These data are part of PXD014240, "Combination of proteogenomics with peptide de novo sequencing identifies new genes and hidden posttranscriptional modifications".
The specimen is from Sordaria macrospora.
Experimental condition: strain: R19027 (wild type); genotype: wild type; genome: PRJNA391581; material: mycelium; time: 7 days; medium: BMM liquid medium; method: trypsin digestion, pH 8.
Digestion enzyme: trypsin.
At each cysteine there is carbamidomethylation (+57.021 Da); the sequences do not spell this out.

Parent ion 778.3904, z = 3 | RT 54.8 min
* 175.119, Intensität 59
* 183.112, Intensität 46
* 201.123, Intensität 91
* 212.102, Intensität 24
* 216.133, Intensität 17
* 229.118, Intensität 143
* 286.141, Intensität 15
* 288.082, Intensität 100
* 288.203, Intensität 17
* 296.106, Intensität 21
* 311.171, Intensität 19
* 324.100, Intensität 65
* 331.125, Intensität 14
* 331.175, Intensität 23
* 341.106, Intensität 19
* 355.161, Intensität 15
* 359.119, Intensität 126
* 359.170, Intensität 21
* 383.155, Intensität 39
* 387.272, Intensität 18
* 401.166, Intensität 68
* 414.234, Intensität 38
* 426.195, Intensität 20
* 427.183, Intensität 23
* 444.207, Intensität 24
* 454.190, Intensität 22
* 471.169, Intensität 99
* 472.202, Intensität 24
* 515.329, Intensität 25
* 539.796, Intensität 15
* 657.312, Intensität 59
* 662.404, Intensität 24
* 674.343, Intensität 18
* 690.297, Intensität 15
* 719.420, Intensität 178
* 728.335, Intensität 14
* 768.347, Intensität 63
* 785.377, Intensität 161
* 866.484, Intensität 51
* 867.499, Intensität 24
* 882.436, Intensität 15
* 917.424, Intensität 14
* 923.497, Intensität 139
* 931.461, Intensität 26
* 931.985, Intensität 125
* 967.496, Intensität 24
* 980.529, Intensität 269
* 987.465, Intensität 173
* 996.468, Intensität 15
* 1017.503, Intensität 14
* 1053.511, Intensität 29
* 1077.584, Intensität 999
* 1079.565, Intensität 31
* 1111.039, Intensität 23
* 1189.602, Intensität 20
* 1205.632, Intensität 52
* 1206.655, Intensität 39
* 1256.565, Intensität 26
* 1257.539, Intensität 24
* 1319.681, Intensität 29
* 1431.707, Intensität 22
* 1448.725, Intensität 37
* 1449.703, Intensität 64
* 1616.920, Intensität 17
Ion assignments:
y1 175.119
a2 201.123
int PGG 212.102
int SK 216.133
b2 229.118
b3 286.141
int DGD 288.082
y2 288.203
int DGDA 359.119
int PGGF 359.170
b4-H2O 383.155
y3 387.272
b4 401.166
int PTSK 414.234
a5 444.207
b5-H2O 454.190
b5 472.202
y4 515.329
y5 662.404
y6 719.420
y7 866.484
y8 923.497
y9 980.529
b10-H2O 996.468
y10 1077.584
y11 1205.632
b12 1256.565
y12 1319.681
y13-NH3 1431.707
y13 1448.725
Best match: LDGDAPTSKENQPGGFGFQVLR (confidence 99%)
Formula: C102H157N29O34
Theoretical neutral mass: 2332.1448 Da
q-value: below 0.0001
Protein: PDZ GRASP-type domain-containing protein (SMACR_00391, A0A8S8ZN82)
Residues: 15-36
Protein's organism: Sordaria macrospora
Observed mass: 2332.149 Da
Order not shown by the fragments: L1-D2, P6-K9